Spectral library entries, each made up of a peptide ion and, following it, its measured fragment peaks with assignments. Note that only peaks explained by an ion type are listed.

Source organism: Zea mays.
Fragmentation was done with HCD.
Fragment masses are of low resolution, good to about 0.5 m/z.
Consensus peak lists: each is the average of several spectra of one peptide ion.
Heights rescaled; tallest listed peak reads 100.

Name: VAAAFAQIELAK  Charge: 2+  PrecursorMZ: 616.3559
143.12	100	a2
147.17	12	y1
171.14	84	b2
200.16	10	y2-H2O
214.16	8	a3
218.21	8	y2
242.23	42	b3
285.23	9	a4
313.19	16	b4
331.28	13	y3
342.30	8	y6-H2O++
432.34	9	a5
442.31	10	b5-H2O or y4-H2O
460.38	25	y4 or b5
573.45	17	y5
607.68	9	precursor-H2O++
684.48	11	y6-NH3
701.53	20	y6
702.50	9	y6 iso1
772.57	49	y7
773.54	17	y7 iso1
919.66	45	y8
920.67	14	y8 iso1
990.66	24	y9
991.72	9	y9 iso1
1044.65	14	y10-NH3
1061.67	96	y10
1062.65	34	y10 iso1
1132.67	9	y11
Certainty: 99%

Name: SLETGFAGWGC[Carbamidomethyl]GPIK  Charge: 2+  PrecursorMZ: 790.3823
173.08	100	a2
414.22	35	y4
488.20	13	b5
631.29	61	y6
632.26	16	y6 iso1
817.36	23	y7
818.29	11	y7 iso1
874.39	83	y8
875.37	27	y8 iso1
945.41	70	y9
1092.48	28	y10
1149.48	54	y11
1150.52	20	y11 iso1
1379.63	17	y13
Certainty: 99%

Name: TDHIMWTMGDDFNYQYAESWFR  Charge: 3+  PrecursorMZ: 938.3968
120.19	28	imm F
136.05	67	imm Y
159.07	26	imm W
175.15	35	y1
354.17	45	b3
467.23	23	b4
508.29	14	y3
595.35	43	y4
598.29	22	b5
724.42	41	y5
725.46	18	y5 iso1
784.46	21	b6
795.44	74	y6
796.48	32	y6 iso1
885.35	23	b7
886.42	14	b7 iso1
932.41	15	precursor-H2O+++
958.51	100	y7
959.47	51	y7 iso1
998.42	12	b8-H2O
1016.53	14	b8
1086.55	51	y8
1087.55	33	y8 iso1
1249.65	28	y9
1250.62	18	y9 iso1
1303.60	19	b11
1304.54	17	b11 iso1
1363.65	18	y10
Certainty: 99%

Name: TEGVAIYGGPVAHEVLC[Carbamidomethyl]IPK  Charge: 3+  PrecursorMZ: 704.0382
136.02	19	imm Y
147.17	15	y1
203.13	59	a2
226.20	22	y2-H2O
231.15	61	b2
244.18	100	y2
270.17	9	b3-H2O
286.18	7	b6++
288.17	75	b3
357.23	13	y3
359.25	33	a4
387.22	12	b4
440.26	16	b5-H2O
458.28	9	b5
498.46	8	y8++
517.33	12	y4
533.72	8	y9++
630.50	12	y5
632.00	24	y11++
660.54	18	y12++
689.12	52	y13++
729.49	10	y6
770.66	90	y14++
827.01	20	y15++
858.60	12	y7
862.71	50	y16++
940.79	17	y18++
995.62	35	y8
996.58	11	y8 iso1
1066.66	20	y9
1262.76	11	y11
1319.81	10	y12
1376.83	20	y13
1377.86	7	y13 iso1
1480.88	12	b15
1539.90	12	y14
1540.93	9	y14 iso1
Certainty: 99%

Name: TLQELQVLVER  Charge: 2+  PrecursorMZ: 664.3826
157.07	24	y1-H2O
175.12	39	y1
187.09	100	a2
215.12	28	b2
304.16	16	y2
403.20	24	y3
472.16	17	b4
516.29	38	y4
517.25	14	y4 iso1
557.29	17	y9++ or a5
615.32	41	y5
616.26	14	y5 iso1
743.42	54	y6
744.41	27	y6 iso1
856.49	61	y7
857.46	20	y7 iso1
985.53	65	y8
986.50	31	y8 iso1
1096.59	18	y9-NH3
1113.58	62	y9
1114.56	38	y9 iso1
Certainty: 99%